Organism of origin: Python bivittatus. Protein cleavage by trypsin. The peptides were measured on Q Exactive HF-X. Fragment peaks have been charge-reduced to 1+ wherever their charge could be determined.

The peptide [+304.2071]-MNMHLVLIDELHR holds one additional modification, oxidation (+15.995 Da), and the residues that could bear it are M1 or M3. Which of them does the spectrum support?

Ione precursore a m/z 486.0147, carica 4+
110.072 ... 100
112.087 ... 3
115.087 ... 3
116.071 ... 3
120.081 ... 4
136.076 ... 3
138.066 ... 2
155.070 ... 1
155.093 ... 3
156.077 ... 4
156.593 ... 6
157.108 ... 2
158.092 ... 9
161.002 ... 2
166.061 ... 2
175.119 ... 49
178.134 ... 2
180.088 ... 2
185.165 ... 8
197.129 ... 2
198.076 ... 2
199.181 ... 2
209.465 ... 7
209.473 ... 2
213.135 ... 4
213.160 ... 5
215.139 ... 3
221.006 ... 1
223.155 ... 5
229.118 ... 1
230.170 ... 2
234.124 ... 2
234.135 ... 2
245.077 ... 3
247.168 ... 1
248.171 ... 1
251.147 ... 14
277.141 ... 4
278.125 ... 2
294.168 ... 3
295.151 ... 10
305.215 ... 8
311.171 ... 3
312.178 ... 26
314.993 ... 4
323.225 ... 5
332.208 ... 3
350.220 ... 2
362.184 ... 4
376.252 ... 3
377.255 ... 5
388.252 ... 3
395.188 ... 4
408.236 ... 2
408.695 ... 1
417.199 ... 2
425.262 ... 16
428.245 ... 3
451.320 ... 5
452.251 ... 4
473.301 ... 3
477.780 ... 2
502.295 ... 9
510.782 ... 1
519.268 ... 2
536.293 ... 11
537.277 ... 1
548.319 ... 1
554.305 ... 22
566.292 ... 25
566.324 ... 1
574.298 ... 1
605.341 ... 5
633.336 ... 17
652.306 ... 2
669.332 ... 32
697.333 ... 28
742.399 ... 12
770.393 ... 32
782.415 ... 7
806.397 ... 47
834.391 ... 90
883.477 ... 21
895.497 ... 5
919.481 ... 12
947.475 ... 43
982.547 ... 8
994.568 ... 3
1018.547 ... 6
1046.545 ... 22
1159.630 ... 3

There is a fit between b1 at 452.251 and b2 at 566.292 and M1, and none between b1 at 452.251 and b2 at 566.292 and M3. [+304.2071]-M[+15.9949]NMHLVLIDELHR, modified at M1.

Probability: 99%
Assigned peaks:
imm H	110.072
imm R-17	112.087
y2^2	156.593
y1-18	157.108
y1-17	158.092
y1	175.119
int(LV-28)	185.165
y3^2	213.135
int(LV)	213.160
int(ID)	229.118
int(DE)	245.077
y2-18	294.168
y2-17	295.151
intact tag	305.215
y2	312.178
int(HLV)	350.220
y3-17	408.236
b4-18^2	408.695
y3	425.262
b1	452.251
b2-64	502.295
y4-18	536.293
y4-17	537.277
y4	554.305
b2	566.292
b3-64	633.336
y5-17	652.306
y5	669.332
b3	697.333
b4-64	770.393
y6	782.415
a4	806.397
b4	834.391
b5-64	883.477
y7	895.497
a5	919.481
b5	947.475
b6-64	982.547
y8	994.568
a6	1018.547
b6	1046.545
b7	1159.630